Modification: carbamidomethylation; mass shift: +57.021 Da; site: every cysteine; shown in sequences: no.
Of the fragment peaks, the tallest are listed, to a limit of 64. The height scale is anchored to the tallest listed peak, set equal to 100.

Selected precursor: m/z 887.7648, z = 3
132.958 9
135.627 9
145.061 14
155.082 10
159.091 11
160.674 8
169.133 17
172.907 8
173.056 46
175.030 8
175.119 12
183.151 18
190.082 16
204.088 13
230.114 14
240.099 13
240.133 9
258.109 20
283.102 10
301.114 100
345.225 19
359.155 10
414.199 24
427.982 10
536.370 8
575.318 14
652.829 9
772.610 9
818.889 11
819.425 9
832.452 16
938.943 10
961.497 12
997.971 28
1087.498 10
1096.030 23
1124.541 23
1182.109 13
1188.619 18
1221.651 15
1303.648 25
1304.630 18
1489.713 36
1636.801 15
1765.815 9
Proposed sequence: [Carbamyl]-EQLGPVTQEFWDNLEKETEGLR
Estimated probability: 90%
Modified residues: carbamylation on the N-terminus
Elemental formula: C116H177N31O41
Monoisotopic mass: 2660.2718 Da
Precursor error: +0.3 ppm
Share of listed intensity explained: 72%
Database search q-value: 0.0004
Protein match: Apolipoprotein A-I (APOA1, P02647)
Position in protein: 86-107
Protein's organism: Homo sapiens
Neutral mass: 2660.273 Da
Residues the ladder does not order: P5-V6, T7-Q8, N13-L14, K16-E17, T18-E19, G20-L21
Labelled peaks: 145.061 -> a1+; 155.082 -> internal GP; 159.091 -> Imm-W; 173.056 -> b1+; 175.119 -> y1+; 230.114 -> internal TQ; 240.099 -> internal QE-H2O; 258.109 -> internal QE; 283.102 -> b2-H2O+; 301.114 -> b2+; 345.225 -> y3+; 359.155 -> internal TQE; 414.199 -> b3+; 575.318 -> y5+; 818.889 -> y13++; 832.452 -> y7+; 938.943 -> y15-NH3++; 961.497 -> y8+; 997.971 -> y16++; 1096.030 -> y18++; 1124.541 -> y19++; 1188.619 -> y10+; 1303.648 -> y11+; 1489.713 -> y12+; 1636.801 -> y13+; 1765.815 -> y14+

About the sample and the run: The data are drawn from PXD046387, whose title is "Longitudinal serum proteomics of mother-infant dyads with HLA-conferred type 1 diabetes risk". Material from Homo sapiens was analysed. Sample conditions: material: cord blood serum; clinical group: HLA-conferred type 1 diabetes risk; time: birth. The protease here was trypsin. Spectra were acquired by HCD fragmentation; the instrument was Q Exactive HF.